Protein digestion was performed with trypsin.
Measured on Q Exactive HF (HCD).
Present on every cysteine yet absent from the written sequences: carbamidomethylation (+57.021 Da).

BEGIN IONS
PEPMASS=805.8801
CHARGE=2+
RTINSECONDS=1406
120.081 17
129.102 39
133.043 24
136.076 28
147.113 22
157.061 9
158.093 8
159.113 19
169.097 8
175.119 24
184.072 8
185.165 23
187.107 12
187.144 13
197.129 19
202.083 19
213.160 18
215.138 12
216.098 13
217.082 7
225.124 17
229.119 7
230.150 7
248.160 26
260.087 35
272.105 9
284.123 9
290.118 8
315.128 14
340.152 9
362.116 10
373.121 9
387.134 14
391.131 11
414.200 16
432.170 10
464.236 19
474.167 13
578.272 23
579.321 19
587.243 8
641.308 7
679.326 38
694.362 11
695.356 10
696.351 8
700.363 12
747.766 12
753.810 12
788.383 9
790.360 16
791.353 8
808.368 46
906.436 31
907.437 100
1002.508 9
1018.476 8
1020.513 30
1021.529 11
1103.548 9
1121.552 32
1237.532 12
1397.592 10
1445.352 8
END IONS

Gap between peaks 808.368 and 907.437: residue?
Spacing 99.069 -> valine (V), residue mass 99.068.

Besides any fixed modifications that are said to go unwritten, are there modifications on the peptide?
No reportable modification.

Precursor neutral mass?
Result 1609.746 Da; calc: (m/z − 1.00728) × 2.

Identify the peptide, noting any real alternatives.
1) VSDGMTLVETNSETK - 99%

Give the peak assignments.
y1 (147.11), y2 (248.16), y4 (464.24), y5 (578.27), y6 (679.33), y7 (808.37), y8 (907.44), y9 (1020.51), b2 (187.11), y1-H2O (129.10), y2-H2O (230.15), y7-H2O (790.36), y9-H2O (1002.51), y10-H2O (1103.55), b2-H2O (169.10), b3-H2O (284.12), a2 (159.11), internal SDG (260.09), internal GMT-H2O (272.11), internal GMT (290.12), internal SDGM (391.13), internal ETNS (432.17)

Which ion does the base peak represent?
m/z 907.437 is labelled y8, which refers to the last 8 residues (VETNSETK), charge 1+.

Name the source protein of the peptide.
Protein transport protein SEC22 (PF3D7_0320100, O97323), residues 10 to 24.

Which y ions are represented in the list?
y1, y2, y4, y5, y6, y7, y8 and y9.